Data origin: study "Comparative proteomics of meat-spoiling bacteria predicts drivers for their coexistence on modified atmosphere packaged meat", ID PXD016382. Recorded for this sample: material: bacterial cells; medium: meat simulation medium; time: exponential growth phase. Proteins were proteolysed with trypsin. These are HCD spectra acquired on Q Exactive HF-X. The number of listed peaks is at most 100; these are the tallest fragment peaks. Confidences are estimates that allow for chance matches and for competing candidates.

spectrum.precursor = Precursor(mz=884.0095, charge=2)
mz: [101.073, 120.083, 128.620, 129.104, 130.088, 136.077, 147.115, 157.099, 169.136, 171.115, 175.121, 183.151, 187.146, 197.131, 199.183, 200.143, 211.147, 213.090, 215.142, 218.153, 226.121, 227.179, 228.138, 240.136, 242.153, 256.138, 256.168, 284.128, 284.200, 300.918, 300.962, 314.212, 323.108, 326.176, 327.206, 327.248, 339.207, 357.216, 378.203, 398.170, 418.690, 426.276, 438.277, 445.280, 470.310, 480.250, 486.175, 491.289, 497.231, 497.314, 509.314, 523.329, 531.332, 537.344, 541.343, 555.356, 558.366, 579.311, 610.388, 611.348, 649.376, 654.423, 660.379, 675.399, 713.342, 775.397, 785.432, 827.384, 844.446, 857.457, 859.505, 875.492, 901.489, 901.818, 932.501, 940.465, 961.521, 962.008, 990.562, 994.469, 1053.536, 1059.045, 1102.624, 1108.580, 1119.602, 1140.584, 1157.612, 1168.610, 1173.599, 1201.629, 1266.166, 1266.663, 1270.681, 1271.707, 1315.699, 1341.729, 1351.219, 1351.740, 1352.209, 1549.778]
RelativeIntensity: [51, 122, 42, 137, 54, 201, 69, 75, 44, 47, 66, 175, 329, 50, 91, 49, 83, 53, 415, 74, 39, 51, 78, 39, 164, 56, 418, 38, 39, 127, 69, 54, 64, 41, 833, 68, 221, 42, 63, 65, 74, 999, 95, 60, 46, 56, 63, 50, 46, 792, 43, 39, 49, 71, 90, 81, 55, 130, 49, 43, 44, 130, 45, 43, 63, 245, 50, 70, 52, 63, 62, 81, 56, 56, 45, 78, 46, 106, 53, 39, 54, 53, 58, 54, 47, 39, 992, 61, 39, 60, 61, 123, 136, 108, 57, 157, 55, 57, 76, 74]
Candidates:
#1 (+43.01)-LVAVALPQGDMALNIAK	90%
Formula: C78H135N21O23S
Theoretical neutral mass: 1765.9760 Da
Mass error: +16.1 ppm
Explained intensity: 55%
Precursor neutral mass: 1766.004 Da
Stretches of unproven order: P7-Q8, G9-A12, N14-I15
Fragment matches: {"y(1)": 147.115, "y(2)": 218.153, "y(4)": 445.280, "y(5)": 558.366, "y(9)": 932.501, "y(11)": 1157.612, "y(11)(2+)": 579.311, "y(12)": 1270.681, "y(13)": 1341.729, "b(1)": 157.099, "b(2)": 256.168, "b(3)": 327.206, "b(4)": 426.276, "b(5)": 497.314, "y(1)-17": 130.088, "y(2)-18": 200.143, "y(3)-17": 314.212, "y(5)-17": 541.343, "y(8)-18": 857.457, "y(11)-17": 1140.584, "a(1)": 129.104, "prec-17(2+)": 875.492, "int(VA)": 171.115, "int(LP-28)": 183.151, "int(LP)": 211.147, "int(PQ)": 226.121, "int(LN)": 228.138, "int(AVA)": 242.153, "int(VAL)": 284.200, "int(LPQ)": 339.207, "int(PQGD)": 398.170, "immonium Q": 101.073}